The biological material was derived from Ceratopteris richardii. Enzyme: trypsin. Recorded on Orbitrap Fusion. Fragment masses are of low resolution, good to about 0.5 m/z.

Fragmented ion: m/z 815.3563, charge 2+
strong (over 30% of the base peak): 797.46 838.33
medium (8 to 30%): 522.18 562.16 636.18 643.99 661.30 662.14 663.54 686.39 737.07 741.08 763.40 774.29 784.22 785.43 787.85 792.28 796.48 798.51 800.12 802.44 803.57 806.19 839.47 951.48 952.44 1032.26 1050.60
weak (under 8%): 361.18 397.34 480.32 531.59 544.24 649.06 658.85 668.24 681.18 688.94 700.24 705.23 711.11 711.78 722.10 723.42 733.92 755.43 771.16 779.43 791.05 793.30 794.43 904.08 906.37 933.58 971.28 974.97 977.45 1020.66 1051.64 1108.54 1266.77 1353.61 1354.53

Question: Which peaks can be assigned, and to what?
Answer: y4 522.18; y5 +N 636.18; y6 +S 723.42; y7 +D 838.33; y8 +I 951.48; y9 +V 1050.60; y12 +SSE 1353.61; b7 792.28; b10 +DSN 1108.54; y6-H2O 705.23; b5-H2O 562.16; b6-H2O 661.30; b7-H2O 774.29; p-H2O(2+) 806.19; b7 iso1 793.30; y7 iso1 839.47; y8 iso1 952.44; y9 iso1 1051.64; y12 iso1 1354.53

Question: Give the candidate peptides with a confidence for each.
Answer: EM[Oxidation]SSEVIDSNPYSR (high)

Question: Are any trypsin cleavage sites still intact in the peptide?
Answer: Missed sites: 0.

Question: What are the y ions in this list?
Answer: y4, y5, y6, y7, y8, y9 and y12.